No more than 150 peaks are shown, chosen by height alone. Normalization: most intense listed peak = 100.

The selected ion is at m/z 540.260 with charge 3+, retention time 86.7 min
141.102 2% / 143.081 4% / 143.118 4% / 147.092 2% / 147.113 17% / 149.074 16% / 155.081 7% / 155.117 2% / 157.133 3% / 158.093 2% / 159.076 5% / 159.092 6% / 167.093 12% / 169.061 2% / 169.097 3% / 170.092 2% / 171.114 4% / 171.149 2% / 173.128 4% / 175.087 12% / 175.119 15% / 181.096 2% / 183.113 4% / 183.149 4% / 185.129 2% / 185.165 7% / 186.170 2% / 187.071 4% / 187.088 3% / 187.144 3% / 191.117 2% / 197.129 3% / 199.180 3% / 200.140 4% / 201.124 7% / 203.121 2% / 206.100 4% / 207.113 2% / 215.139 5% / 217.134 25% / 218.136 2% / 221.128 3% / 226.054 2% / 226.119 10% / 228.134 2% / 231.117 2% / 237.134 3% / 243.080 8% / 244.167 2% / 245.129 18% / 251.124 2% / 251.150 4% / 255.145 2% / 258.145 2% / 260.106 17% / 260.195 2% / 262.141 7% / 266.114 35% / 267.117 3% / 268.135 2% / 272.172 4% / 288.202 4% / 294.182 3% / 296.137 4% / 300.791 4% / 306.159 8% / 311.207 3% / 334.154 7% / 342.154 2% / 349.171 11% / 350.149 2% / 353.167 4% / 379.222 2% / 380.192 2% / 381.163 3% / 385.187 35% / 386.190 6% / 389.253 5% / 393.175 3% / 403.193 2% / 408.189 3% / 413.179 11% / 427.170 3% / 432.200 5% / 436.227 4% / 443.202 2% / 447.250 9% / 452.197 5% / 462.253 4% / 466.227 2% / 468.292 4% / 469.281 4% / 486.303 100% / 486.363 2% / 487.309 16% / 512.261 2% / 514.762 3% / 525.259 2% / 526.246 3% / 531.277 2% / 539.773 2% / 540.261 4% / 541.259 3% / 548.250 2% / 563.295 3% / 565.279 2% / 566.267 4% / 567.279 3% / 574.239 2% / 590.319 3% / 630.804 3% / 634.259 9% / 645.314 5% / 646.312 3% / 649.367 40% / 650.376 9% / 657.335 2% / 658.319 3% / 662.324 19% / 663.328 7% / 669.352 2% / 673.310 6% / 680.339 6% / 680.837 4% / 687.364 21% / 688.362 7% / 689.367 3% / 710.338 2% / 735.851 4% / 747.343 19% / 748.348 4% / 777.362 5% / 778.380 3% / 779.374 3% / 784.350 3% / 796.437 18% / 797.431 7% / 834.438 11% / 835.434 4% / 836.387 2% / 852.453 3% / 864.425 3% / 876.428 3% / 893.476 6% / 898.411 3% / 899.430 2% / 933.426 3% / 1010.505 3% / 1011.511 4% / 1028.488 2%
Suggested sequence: MQVMTH[+57.0215]FPGAISDK (strong)
Monoisotopic mass: 1617.7643 Da; Taxon: Rattus norvegicus; Precursor neutral mass: 1617.758 Da
Fragment annotation: [(147.113, "y1"), (175.087, "y3(2+)"), (243.080, "b2-NH3"), (258.145, "y5-H2O(2+)"), (260.106, "b2"), (262.141, "y2"), (342.154, "b3-NH3"), (349.171, "y3"), (393.175, "b6(2+)"), (462.253, "y4"), (514.762, "y9(2+)"), (540.261, "precursor(3+)"), (565.279, "y10(2+)"), (574.239, "b5-NH3"), (590.319, "y6"), (630.804, "y11(2+)"), (669.352, "y7-H2O"), (680.339, "y12(2+)"), (680.837, "y12(2+) M+1"), (687.364, "y7"), (688.362, "y7 M+1"), (689.367, "y7 M+2"), (735.851, "y13-NH3(2+)"), (834.438, "y8"), (835.434, "y8 M+1"), (1010.505, "y9-H2O")]

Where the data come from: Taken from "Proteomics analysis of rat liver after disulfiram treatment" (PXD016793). The sample under study is from Rattus norvegicus. Sample conditions: strain: Sprague-Dawley; material: liver; treatment: disulfiram; dose: 100 mg/kg body weight; medium: standard diet; time: 12 weeks. The peptides result from digestion with trypsin. Acquisition: HCD on Q Exactive.